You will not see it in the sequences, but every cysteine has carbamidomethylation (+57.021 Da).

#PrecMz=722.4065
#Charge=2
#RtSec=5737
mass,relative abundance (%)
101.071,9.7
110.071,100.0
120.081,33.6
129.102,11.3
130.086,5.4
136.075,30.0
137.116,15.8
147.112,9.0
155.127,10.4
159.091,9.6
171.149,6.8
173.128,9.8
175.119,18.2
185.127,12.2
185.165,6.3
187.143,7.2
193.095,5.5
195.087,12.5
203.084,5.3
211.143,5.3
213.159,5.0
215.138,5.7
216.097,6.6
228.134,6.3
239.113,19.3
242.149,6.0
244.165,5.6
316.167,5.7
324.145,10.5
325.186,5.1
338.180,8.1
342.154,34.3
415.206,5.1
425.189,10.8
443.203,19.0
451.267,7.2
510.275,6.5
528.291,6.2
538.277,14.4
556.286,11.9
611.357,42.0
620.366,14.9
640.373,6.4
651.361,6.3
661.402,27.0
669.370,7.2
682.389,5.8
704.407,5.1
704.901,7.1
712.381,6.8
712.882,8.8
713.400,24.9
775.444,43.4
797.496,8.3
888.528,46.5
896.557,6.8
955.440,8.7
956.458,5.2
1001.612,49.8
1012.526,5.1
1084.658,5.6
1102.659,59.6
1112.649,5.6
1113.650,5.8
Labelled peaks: 175.12 [y1], 338.18 [y2], 451.27 [y3], 661.40 [y5], 775.44 [y6], 888.53 [y7], 1001.61 [y8], 1102.66 [y9], 620.37 [y10(2+)], 342.15 [b3], 443.20 [b4], 556.29 [b5], 669.37 [b6], 1084.66 [y9-H2O], 611.36 [y10-H2O(2+)], 324.15 [b3-H2O], 425.19 [b4-H2O], 538.28 [b5-H2O], 651.36 [b6-H2O], 415.21 [a4], 528.29 [a5], 713.40 [parent-H2O(2+)], 187.14 [TL-CO internal], 195.09 [GH internal], 211.14 [PI internal], 215.14 [TL internal], 228.13 [IN internal], 239.11 [HT internal], 325.19 [INP internal], 110.07 [Imm-H], 120.08 [Imm-F], 136.08 [Imm-Y]
Top hit: FGHTLINPILYR - 99%
Molecular formula: C69H106N18O16 | Calculated mass: 1442.8034 Da | Bond coverage: 9 of 11 | Source protein: Probable oxidoreductase PXDNL (PXDNL, A1KZ92) | Position in protein: 1055-1066 | Organism: Homo sapiens | Observed mass: 1442.798 Da | Order not fixed by the main ion series: F1-G2, P8-I9

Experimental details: In terms of species, the sample is from Homo sapiens. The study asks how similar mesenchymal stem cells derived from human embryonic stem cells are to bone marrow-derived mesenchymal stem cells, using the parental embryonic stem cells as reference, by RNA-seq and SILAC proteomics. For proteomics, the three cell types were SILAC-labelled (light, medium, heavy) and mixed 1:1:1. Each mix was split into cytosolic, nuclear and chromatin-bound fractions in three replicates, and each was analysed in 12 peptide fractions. Conditions of this sample: material: cultured cells; method: SILAC triplex (light, medium, heavy), Q Exactive HCD DDA; mixed cell types: embryonic stem cells, embryonic stem cell-derived MSC, bone marrow-derived MSC; extract: chromatin-bound protein fraction; fraction: 12. The peptides result from digestion with trypsin. Dissociation method: HCD.